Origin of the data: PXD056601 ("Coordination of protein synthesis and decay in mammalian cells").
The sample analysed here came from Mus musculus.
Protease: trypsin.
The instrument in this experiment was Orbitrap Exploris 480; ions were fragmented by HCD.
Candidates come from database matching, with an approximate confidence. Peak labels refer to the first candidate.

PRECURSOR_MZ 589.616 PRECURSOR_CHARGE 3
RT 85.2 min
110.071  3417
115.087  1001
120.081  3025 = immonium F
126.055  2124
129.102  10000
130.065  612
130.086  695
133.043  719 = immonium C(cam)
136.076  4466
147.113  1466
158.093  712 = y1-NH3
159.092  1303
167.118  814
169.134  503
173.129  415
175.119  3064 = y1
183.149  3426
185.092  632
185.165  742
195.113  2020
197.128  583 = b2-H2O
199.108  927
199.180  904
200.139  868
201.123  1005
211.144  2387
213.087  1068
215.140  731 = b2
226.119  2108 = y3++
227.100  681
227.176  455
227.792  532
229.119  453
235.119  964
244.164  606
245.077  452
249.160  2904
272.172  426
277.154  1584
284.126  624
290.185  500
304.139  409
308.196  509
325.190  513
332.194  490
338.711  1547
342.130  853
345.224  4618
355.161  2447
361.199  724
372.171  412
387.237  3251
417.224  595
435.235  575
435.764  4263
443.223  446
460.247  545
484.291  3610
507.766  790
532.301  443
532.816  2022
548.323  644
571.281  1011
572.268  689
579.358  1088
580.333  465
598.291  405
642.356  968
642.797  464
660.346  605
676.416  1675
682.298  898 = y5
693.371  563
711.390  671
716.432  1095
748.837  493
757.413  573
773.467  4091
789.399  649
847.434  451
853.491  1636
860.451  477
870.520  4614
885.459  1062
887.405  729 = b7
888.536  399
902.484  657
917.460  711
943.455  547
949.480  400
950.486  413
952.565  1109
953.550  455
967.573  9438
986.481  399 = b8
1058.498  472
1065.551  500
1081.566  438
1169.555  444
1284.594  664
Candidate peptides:
  LTEREEEVVAC[+57.0215]FER, 90%
Mods: carbamidomethylation on C11 | Monoisotopic mass: 1765.8305 Da | Intensity explained: 10% | Bond coverage: 6 of 13 | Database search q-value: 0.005 | Neutral mass: 1765.826 Da | Stretches of unproven order: L1-T2, E3-E7, A10-C11, F12-E13